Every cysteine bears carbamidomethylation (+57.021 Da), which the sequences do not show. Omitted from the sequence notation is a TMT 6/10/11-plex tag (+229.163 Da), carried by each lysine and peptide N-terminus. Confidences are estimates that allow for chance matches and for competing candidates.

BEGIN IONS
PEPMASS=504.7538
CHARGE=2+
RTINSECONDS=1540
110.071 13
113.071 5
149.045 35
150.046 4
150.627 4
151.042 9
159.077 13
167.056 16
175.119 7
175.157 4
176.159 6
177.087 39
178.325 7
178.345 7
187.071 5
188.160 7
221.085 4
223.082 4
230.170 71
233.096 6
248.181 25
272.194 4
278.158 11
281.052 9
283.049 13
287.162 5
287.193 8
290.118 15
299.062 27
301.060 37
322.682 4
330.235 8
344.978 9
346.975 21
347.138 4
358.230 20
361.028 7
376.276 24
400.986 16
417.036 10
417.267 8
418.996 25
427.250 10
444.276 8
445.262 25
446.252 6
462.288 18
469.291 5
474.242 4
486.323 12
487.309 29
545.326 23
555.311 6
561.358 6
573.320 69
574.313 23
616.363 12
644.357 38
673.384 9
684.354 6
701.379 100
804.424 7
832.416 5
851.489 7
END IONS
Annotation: 177.087 -> y2 +TG | 287.193 -> b1 +G | 358.230 -> b2 +A | 445.262 -> b3 +S | 573.320 -> b4 +Q | 644.357 -> b5 +A | 701.379 -> b6 +G | 832.416 -> b7 +M | 159.077 -> y2-H2O | 290.118 -> y3-H2O | 347.138 -> y4-H2O | 427.250 -> b3-H2O | 555.311 -> b4-H2O | 684.354 -> b6-NH3 | 330.235 -> a2 | 417.267 -> a3 | 545.326 -> a4 | 616.363 -> a5 | 673.384 -> a6 | 804.424 -> a7 | 230.170 -> tag ion
Candidates, best first:
  GASQAGMTG: almost certain
Mods: only the fixed ones; Elemental formula: C37[13C]4H70N11[15N]O15S; Monoisotopic mass: 1007.4909 Da; Explained intensity: 49%; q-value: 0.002; Residues the ladder does not order: T8-G9

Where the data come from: Derived from Homo sapiens. Experimental condition: material: lower extremity artery. The digesting enzyme was trypsin. Fragmentation by HCD; spectra measured on TripleTOF 5600.